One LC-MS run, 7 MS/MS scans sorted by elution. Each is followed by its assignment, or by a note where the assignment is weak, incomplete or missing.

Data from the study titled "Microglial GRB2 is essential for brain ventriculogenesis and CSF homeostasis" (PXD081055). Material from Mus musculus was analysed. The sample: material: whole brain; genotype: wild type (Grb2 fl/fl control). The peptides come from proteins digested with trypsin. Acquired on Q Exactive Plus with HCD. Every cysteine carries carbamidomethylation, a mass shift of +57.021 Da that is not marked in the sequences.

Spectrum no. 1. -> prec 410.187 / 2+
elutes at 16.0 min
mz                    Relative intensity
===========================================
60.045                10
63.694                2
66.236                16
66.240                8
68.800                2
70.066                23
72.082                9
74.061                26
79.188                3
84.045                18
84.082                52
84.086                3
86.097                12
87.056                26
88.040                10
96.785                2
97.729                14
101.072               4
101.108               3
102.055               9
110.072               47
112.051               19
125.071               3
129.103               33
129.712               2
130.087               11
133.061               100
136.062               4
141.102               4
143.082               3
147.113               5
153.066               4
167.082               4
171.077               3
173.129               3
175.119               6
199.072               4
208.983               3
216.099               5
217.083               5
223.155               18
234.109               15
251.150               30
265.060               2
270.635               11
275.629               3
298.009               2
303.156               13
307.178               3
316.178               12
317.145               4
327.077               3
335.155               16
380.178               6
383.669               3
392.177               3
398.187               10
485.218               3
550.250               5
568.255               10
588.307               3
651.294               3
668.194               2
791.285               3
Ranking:
  HIM[Oxidation]STTN (98%)
Matched intensity: 49%
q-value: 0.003
Organism: Mus musculus
What each peak is: y1 at 133.06, y2 at 234.11, y3 at 335.16, b2 at 251.15, b3 at 398.19, b4 at 485.22, y2-18 at 216.10, y2-17 at 217.08, y3-18 at 317.15, b3-18 at 380.18, b5-18 at 568.26, a2 at 223.16, immonium S at 60.05, immonium T at 74.06, immonium L/I at 86.10, immonium N at 87.06, immonium H at 110.07

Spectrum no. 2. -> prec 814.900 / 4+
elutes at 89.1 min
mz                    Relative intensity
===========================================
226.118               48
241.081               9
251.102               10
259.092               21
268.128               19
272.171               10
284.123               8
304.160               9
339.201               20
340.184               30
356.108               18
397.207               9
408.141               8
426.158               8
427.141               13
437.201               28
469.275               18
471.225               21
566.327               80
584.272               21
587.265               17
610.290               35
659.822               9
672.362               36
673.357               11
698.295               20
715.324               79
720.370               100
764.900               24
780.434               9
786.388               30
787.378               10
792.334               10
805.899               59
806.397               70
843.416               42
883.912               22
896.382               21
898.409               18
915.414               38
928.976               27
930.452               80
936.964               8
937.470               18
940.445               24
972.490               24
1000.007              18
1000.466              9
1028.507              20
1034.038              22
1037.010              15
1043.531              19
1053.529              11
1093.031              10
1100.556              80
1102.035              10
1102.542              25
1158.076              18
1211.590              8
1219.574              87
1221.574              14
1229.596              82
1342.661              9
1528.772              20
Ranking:
  LLFSQGCNWIQQYSFGPEKYTGSNVFGK at M+1 (60%)
What each peak is: y10 at 1100.56, y11 at 1229.60, b10 at 1219.57, y11-18 at 1211.59, internal-VFG at 304.16

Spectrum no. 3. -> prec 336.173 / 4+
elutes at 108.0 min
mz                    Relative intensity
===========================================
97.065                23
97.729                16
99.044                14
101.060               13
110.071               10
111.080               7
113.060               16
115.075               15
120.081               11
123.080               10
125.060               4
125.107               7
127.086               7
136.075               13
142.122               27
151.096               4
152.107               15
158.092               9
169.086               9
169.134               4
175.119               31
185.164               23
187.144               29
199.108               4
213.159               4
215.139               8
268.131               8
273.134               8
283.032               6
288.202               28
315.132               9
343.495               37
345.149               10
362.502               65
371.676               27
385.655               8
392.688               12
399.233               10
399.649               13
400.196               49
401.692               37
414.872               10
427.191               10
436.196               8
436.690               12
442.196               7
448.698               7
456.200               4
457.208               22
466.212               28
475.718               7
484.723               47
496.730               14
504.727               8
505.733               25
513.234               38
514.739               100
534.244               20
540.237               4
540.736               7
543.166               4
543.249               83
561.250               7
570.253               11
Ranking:
  VLTPELYAELR, carrying a calcium ion in place of two protons (+37.947 Da) at an undetermined site (90%)
Organism: Mus musculus
What each peak is: y1 at 175.12, y2 at 288.20, y5(2+) at 345.15, y6(2+) at 401.69, y7(2+) at 466.21, y8(2+) at 514.74, b2 at 213.16, y1-17 at 158.09, y6-18(2+) at 392.69, y7-18(2+) at 457.21, y8-18(2+) at 505.73, a2 at 185.16, immonium Y at 136.08

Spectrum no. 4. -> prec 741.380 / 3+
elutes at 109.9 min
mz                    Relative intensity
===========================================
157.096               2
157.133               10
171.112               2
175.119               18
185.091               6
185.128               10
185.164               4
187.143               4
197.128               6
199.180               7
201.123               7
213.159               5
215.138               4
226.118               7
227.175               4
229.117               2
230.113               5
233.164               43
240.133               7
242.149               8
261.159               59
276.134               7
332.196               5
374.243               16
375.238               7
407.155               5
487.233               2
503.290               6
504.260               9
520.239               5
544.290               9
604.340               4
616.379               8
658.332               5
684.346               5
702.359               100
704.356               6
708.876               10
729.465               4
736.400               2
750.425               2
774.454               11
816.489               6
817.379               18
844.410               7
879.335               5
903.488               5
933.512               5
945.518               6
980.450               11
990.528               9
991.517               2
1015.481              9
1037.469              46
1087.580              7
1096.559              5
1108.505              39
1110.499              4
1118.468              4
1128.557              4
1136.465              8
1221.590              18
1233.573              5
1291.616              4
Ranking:
  AIAQSQSVQESM[Oxidation]ESLLQSIR at M+1 (75%)
What each peak is: y1 at 175.12, y3 at 375.24, y4 at 503.29, y5 at 616.38, y6 at 729.47, y7 at 816.49, y8 at 945.52, b2 at 185.13, y11-17 at 1291.62, a2 at 157.13

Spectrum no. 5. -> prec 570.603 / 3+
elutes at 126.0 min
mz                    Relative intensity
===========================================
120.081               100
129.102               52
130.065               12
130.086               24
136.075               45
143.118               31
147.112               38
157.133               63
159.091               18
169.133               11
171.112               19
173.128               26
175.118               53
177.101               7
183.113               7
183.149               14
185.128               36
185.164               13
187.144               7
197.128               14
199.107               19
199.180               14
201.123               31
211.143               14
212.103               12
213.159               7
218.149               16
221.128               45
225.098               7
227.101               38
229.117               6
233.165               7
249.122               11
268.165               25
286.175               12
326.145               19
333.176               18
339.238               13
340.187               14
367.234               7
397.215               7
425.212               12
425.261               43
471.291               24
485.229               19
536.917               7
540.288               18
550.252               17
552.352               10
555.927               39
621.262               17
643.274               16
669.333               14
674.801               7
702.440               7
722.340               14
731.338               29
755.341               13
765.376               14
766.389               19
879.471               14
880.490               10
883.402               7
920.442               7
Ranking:
  TFLVWINEEDHLR, carrying a calcium ion in place of two protons (+37.947 Da) at an undetermined site (90%)
Organism: Mus musculus
What each peak is: y1 at 175.12, y3 at 425.26, y4 at 540.29, y5 at 669.33, y10(2+) at 674.80, y11(2+) at 731.34, y12(3+) at 536.92, b2 at 249.12, y11-18(2+) at 722.34, a2 at 221.13, immonium F at 120.08, immonium W at 159.09

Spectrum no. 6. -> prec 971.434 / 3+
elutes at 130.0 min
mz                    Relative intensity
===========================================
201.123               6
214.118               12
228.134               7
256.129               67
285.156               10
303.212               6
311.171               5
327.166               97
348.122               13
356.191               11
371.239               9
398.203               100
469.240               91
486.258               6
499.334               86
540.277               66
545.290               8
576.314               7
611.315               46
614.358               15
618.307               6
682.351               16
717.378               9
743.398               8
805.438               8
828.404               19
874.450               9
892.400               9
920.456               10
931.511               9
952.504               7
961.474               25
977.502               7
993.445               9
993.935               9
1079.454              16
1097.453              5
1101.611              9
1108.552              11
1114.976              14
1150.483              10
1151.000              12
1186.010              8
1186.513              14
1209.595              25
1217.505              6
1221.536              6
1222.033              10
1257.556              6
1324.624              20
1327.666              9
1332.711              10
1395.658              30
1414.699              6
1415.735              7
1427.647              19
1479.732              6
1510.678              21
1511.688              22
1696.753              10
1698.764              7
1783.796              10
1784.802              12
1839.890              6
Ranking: unidentified

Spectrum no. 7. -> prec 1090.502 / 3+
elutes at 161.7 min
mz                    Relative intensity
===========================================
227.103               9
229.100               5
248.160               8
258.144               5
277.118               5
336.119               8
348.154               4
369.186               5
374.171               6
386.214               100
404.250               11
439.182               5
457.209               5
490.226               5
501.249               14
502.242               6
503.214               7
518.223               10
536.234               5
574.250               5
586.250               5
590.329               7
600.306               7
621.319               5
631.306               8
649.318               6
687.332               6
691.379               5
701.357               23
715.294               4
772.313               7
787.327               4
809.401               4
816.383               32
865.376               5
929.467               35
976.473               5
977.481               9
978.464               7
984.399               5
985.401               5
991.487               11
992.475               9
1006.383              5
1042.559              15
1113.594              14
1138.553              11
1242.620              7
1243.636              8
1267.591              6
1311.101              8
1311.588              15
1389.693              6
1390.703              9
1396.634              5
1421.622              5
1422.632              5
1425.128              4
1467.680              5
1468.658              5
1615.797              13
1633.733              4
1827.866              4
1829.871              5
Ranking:
  SLGYDLPMVEEGEPDPEFEAILDTVDPNR, carrying a sodium ion in place of a proton (+21.982 Da) at an undetermined site (90%)
Organism: Mus musculus
What each peak is: y3 at 386.21, y4 at 501.25, y5 at 600.31, y6 at 701.36, y7 at 816.38, y8 at 929.47, y9 at 1042.56, y10 at 1113.59, y11 at 1242.62, y12 at 1389.69, y14 at 1615.80, y16 at 1827.87, y23(2+) at 1311.10, y25(2+) at 1425.13, b3 at 258.14, b5 at 536.23, b6 at 649.32, b9 at 976.47, y3-17 at 369.19, b5-18 at 518.22, b6-18 at 631.31, a6 at 621.32, internal-EP at 227.10, internal-PM at 229.10, internal-EF at 277.12, internal-GYD at 336.12, internal-FEA at 348.15, internal-PEF at 374.17, internal-EPDP at 439.18, internal-DLPM at 457.21, internal-PEFE at 503.21, internal-PEFEA at 574.25, internal-PDPEF at 586.25, internal-PEFEAI at 687.33, internal-PDPEFE at 715.29, y12 isotope at 1390.70